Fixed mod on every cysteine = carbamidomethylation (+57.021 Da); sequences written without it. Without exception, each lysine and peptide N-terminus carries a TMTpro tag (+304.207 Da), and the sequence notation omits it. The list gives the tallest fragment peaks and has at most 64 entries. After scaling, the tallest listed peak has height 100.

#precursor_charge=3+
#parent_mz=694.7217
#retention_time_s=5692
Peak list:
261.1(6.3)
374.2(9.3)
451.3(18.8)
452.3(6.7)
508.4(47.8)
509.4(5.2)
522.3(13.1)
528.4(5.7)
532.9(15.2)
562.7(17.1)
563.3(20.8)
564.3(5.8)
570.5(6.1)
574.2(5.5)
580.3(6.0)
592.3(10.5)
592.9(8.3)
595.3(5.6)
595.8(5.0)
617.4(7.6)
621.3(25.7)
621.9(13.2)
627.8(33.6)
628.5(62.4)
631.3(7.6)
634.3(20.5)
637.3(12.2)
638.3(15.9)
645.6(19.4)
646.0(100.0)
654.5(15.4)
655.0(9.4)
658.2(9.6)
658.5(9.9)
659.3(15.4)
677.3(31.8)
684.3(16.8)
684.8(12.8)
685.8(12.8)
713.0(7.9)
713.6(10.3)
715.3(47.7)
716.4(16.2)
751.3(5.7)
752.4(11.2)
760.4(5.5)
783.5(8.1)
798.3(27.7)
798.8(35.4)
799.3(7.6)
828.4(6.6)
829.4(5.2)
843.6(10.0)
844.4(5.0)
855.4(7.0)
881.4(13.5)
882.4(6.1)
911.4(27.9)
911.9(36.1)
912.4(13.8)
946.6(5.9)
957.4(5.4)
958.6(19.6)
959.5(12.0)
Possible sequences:
* LAQLLDPAGAIGPDGVDR (prob. 0.90)
Molecular formula: C85[13C]7H153N23[15N]2O29 | Explained intensity: 26% | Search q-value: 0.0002 | From protein: Exopolyphosphatase (KY5_4513, A0A291QCU9) | Residues: 45-62 | Species: Streptomyces formicae | Measured neutral mass: 2081.143 Da | Order taken from the database: L1-Q3, P7-G9, P13-R18
Annotation: 658.5 = y6, 715.3 = y7 +G, 828.4 = y8 +I, 562.7 = y12++, 677.3 = y14++ +LD, 617.4 = b3 +LAQ, 843.6 = b5 +LL, 958.6 = b6 +D, 592.3 = b9++ +PAG, 627.8 = b10++ +A, 684.3 = b11++ +I, 713.0 = b12++ +G, 752.4 = b13-H2O++, 716.4 = y7 iso1, 844.4 = b5 iso1, 959.5 = b6 iso1

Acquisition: Sample organism: Streptomyces formicae. Conditions of this sample: material: whole-cell biomass; medium: SFM agar; time: 5 days growth. Cleaved with trypsin. Note that the data were acquired on Orbitrap Eclipse with CID fragmentation. Fragments were measured at unit resolution, so match them within 0.5 m/z.